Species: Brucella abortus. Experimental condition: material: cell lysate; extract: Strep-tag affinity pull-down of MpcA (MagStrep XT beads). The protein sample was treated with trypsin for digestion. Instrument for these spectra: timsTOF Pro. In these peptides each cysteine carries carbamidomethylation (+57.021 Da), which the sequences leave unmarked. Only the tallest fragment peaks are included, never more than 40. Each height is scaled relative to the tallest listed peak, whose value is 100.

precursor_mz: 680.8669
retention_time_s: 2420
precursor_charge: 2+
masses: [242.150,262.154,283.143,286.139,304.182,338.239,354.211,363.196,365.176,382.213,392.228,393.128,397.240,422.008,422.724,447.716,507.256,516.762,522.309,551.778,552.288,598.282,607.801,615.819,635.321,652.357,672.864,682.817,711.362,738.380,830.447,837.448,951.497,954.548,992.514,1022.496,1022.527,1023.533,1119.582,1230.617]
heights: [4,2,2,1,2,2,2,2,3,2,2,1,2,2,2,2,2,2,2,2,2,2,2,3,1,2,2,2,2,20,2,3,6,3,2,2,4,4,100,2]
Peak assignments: 262.154 y2 +SR, 522.309 y4 +LF, 738.380 y6 +SE, 837.448 y7 +V, 951.497 y8 +N, 1022.527 y9 +A, 1119.582 y10 +P, 242.150 b2 +LQ, 551.778 y10-NH3^2, 1230.617 y11-NH3, 615.819 y11-NH3^2, 392.228 b4-H2O, 507.256 b5-NH3, 283.143 internal PAN, 382.213 internal PANV, 598.282 internal PANVSE, 1023.533 y9 M+1
Likeliest peptide: LQPANVSELFSR
Estimated confidence: 99%
Molecular formula: C60H97N17O19
Calculated mass: 1359.7147 Da
Bonds covered: 7 of 11
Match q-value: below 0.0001
Observed mass: 1359.719 Da
Stretches of unproven order: L1-Q2, S7-E8, L9-F10, S11-R12